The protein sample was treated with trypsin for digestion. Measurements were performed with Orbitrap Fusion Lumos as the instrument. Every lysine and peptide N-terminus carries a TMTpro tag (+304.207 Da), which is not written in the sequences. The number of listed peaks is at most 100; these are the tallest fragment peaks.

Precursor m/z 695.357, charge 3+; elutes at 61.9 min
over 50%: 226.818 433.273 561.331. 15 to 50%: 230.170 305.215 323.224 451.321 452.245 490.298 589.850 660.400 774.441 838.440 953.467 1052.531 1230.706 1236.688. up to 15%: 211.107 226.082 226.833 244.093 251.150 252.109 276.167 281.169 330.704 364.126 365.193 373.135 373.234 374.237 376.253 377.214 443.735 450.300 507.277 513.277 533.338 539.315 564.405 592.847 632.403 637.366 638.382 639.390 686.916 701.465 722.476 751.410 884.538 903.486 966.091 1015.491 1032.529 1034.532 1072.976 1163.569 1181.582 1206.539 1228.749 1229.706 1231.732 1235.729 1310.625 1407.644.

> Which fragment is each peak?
{"561.33": "b2", "433.27": "b1", "953.47": "y8", "660.40": "b3", "838.44": "y7", "1052.53": "y9", "305.22": "intact tag", "490.30": "y4", "774.44": "b4", "1032.53": "b6", "903.49": "b5", "637.37": "y5", "1181.58": "y10", "533.34": "a2", "377.21": "y3", "244.09": "internal-NE", "751.41": "y6", "373.14": "internal-NEE", "226.08": "internal-NE-H2O", "632.40": "a3", "276.17": "y2", "1034.53": "y9-H2O", "1407.64": "y12-NH3", "1163.57": "y10-H2O", "1310.63": "y11"}

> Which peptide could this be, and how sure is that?
QQVNEEVDSNFLTTR
Conf.: 0.99
Runners-up: none

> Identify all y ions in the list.
y2, y3, y4, y5, y6, y7, y8, y9, y10 and y11.

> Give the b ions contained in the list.
b1, b2, b3, b4, b5 and b6.

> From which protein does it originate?
FgL, flagellar protein (flgL, Q6MQD2), residues 214 to 228.